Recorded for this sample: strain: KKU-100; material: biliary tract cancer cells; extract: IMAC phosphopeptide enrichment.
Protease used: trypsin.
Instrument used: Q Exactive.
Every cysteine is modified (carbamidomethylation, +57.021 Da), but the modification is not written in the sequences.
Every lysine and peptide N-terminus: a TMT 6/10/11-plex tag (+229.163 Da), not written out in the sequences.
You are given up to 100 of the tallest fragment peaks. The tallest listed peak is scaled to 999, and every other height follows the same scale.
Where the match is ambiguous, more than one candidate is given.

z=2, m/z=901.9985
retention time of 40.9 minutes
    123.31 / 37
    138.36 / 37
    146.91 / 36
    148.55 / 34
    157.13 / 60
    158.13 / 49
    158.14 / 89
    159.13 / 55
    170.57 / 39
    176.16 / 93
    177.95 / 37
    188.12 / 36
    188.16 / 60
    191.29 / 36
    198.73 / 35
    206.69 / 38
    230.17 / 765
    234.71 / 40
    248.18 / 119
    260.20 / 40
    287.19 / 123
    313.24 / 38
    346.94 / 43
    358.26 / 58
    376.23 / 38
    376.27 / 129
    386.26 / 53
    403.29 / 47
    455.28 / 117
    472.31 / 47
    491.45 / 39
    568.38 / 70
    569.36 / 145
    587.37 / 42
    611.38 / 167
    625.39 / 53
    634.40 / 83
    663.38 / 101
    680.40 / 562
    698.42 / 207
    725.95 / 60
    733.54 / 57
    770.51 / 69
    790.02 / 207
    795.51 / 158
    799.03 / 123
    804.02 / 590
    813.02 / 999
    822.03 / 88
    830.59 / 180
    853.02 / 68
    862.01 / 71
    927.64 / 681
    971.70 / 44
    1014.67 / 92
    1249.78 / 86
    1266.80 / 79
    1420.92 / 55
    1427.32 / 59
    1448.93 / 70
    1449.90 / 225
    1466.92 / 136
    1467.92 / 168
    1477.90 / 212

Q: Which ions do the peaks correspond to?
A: 230.17 -> tag ion; 287.19 -> b1; 358.26 -> a2; 376.27 -> y1; 386.26 -> b2; 455.28 -> b3-H3PO4; 611.38 -> b4-H3PO4; 733.54 -> y2; 830.59 -> y3; 853.02 -> p-H3PO4 2+; 927.64 -> y4

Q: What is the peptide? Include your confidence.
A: GVS(ph)RS(ph)PPKK
Confidence: 0.99

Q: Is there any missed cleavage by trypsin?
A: The number of missed sites is 2: after R4 and K8.